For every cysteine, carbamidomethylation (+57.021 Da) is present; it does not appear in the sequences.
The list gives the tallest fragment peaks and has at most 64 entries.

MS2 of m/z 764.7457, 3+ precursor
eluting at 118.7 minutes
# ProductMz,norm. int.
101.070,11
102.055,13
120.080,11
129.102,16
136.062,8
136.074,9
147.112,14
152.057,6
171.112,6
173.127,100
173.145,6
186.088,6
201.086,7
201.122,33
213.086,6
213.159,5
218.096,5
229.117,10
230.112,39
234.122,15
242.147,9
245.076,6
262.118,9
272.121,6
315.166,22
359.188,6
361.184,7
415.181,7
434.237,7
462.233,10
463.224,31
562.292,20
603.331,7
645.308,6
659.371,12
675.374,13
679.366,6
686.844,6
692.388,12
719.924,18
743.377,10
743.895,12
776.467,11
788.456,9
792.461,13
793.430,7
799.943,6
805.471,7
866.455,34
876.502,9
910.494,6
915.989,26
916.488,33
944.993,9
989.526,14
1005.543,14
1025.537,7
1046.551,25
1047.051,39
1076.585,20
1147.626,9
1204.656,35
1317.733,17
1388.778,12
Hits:
- TVNFVDDLALGAAEALSASTAKK (0.90)
Modifications: none
Molecular formula: C100H166N26O35
Calculated monoisotopic mass: 2291.2009 Da
Mass error: +6.3 ppm
Bonds covered: 14 of 22
Identified fragments: {"immonium E": 102.055, "immonium F": 120.080, "y1-H2O": 129.102, "y1": 147.112, "internal LG": 171.112, "a2": 173.127, "internal AE": 201.086, "b2": 201.122, "internal DL": 229.117, "internal NF-CO": 234.122, "internal ALG": 242.147, "internal NF": 262.118, "internal AAE": 272.121, "b3": 315.166, "internal LSAS": 359.188, "internal VNF": 361.184, "internal DDLA": 415.181, "a4": 434.237, "b4": 462.233, "y14++": 659.371, "y7-NH3": 675.374, "y7": 692.388, "y8-NH3": 788.456, "y17-H2O++": 799.943, "y8": 805.471, "y18++": 866.455, "y9": 876.502, "y19++": 915.989, "y19++ 13C": 916.488, "y20++": 989.526, "y10": 1005.543, "y21++": 1046.551, "y21++ 13C": 1047.051, "y11": 1076.585, "y12": 1147.626, "y13": 1204.656, "y14": 1317.733, "y15": 1388.778}

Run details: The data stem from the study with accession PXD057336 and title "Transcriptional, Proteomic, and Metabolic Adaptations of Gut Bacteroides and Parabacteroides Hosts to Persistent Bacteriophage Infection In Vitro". Digestion enzyme: trypsin. The instrument in this experiment was Orbitrap Exploris 480; ions were fragmented by HCD.